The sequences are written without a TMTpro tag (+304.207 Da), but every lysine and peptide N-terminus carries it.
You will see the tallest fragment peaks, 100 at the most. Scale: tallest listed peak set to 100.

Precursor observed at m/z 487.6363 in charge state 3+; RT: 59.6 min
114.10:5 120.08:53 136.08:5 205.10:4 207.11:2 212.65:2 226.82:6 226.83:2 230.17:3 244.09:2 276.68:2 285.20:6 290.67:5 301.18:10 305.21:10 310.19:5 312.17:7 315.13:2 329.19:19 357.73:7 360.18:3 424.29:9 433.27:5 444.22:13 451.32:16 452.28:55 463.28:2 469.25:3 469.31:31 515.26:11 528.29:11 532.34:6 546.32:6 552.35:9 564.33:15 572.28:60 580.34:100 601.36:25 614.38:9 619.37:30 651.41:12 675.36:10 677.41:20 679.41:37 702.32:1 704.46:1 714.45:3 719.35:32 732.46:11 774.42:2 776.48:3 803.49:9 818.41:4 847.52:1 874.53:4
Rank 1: GTTLVAYK, probability 0.90
Calculated mass: 1459.8896 Da
Backbone bonds with an ion: 6 of 7
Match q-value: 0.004
Species: Bdellovibrio bacteriovorus
Observed mass: 1459.887 Da
Residues the ladder does not order: G1-T2
Ion assignments:
m/z 136.08: Y immonium
m/z 305.21: cleaved tag
m/z 451.32: y1
m/z 463.28: b2
m/z 546.32: b3-H2O
m/z 564.33: b3
m/z 614.38: y2
m/z 677.41: b4
m/z 776.48: b5
m/z 847.52: b6

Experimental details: The sample was obtained from Bdellovibrio bacteriovorus HD100. Recorded for this sample: strain: HD100 and K-12 MG1655; material: cell pellet; genotype: wild type; medium: Ca/HEPES buffer. Digestion of the proteins employed trypsin. Instrument | Orbitrap Fusion Lumos.